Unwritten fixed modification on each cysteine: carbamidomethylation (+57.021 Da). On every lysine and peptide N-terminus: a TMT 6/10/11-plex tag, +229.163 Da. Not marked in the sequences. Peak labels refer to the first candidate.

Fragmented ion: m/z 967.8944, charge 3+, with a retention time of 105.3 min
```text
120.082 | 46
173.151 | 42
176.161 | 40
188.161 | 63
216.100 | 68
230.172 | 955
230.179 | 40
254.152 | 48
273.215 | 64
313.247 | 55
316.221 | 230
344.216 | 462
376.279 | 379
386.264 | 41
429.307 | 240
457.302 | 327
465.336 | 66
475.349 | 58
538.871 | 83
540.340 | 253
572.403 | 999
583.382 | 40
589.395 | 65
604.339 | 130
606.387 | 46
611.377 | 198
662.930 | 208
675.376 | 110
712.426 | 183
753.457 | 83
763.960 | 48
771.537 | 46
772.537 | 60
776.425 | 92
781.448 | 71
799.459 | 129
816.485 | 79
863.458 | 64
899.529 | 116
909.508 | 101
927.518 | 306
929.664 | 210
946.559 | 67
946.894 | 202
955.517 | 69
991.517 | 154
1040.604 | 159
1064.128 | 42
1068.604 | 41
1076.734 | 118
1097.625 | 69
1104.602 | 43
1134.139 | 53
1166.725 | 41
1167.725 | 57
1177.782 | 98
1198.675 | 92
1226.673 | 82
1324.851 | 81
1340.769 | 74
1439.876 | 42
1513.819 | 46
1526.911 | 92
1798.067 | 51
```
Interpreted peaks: [(376.279, "y1"), (475.349, "y2"), (572.403, "y3"), (929.664, "y4"), (465.336, "y4++"), (1076.734, "y5"), (538.871, "y5++"), (1177.782, "y6"), (589.395, "y6++"), (1324.851, "y7"), (662.930, "y7++"), (1439.876, "y8"), (1526.911, "y9"), (763.960, "y9++"), (1798.067, "y12"), (899.529, "y12++"), (344.216, "b1"), (457.302, "b2"), (604.339, "b3"), (675.376, "b4"), (776.425, "b5"), (863.458, "b6"), (991.517, "b7"), (1104.602, "b8"), (540.340, "b3-CH4SO"), (611.377, "b4-CH4SO"), (712.426, "b5-CH4SO"), (799.459, "b6-CH4SO"), (927.518, "b7-CH4SO"), (1040.604, "b8-CH4SO"), (1097.625, "b9-CH4SO"), (1198.675, "b10-CH4SO"), (1513.819, "b13-CH4SO"), (316.221, "a1"), (429.307, "a2"), (946.559, "p-CH4SO+++"), (216.100, "internal SQ"), (606.387, "internal TFK"), (753.457, "internal FTFK"), (120.082, "immonium F"), (230.172, "whole tag"), (946.894, "p-CH4SO+++ M+1")]
Best match: NLM(ox)ATSQIGTLSDFTFKPVK 99%
Modifications: oxidation on M3 | Formula: C123[13C]12H220N27[15N]3O37S | Calculated monoisotopic mass: 2900.6290 Da | Precursor error: +11.1 ppm | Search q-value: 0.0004 | Protein match: Putative cell wall binding repeat 2-containing protein (Dhaf_4483, B8FWI6) | Location: 494-513 | Organism: Desulfitobacterium hafniense | Order not fixed by the main ion series: G9-L11

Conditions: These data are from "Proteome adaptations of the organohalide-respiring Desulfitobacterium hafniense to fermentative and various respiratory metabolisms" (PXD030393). The sample is from Desulfitobacterium hafniense DCB-2. Experimental condition: strain: DCB-2; material: cells; extract: OFF-Gel peptide fraction; fraction: 12. Proteolysis: trypsin. MS/MS on Orbitrap Fusion Lumos, fragmentation by HCD.